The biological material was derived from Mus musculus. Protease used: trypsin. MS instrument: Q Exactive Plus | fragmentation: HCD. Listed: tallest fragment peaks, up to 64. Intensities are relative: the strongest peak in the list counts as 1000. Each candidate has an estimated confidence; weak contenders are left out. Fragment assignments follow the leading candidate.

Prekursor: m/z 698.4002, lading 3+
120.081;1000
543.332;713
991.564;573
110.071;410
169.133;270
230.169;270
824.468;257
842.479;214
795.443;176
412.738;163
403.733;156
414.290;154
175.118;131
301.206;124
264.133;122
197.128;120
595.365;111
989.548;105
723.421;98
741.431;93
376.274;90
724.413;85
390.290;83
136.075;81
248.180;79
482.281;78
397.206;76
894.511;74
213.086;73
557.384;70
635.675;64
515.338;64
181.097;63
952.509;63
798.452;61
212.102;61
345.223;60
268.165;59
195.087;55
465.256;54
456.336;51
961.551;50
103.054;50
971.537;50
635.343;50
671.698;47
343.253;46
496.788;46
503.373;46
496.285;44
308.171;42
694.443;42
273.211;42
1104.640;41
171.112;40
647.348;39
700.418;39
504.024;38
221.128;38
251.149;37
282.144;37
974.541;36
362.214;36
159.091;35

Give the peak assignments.
120.081 = immonium F, 543.332 = b3, 991.564 = y9, 110.071 = immonium H, 169.133 = int. PV-CO, 230.169 = whole tag, 824.468 = b6-H2O, 842.479 = b6, 795.443 = y7, 414.290 = b2, 175.118 = y1, 301.206 = b1, 197.128 = int. PV, 595.365 = y5, 989.548 = b7, 723.421 = b5-H2O, 741.431 = b5, 724.413 = y6, 482.281 = y4, 397.206 = int. PVAE, 894.511 = y8, 515.338 = a3, 345.223 = y3, 268.165 = int. PVA, 195.087 = int. HG, 465.256 = y4-NH3, 961.551 = a7, 971.537 = b7-H2O, 496.788 = y9++ 13C, 496.285 = y9++, 308.171 = int. LHG, 273.211 = a1, 1104.640 = y10, 171.112 = int. VA, 647.348 = int. PVAELH, 251.149 = int. LH, 974.541 = y9-NH3

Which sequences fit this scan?
(tmt)-ALEPTTFLPVAELHGLR (almost certain)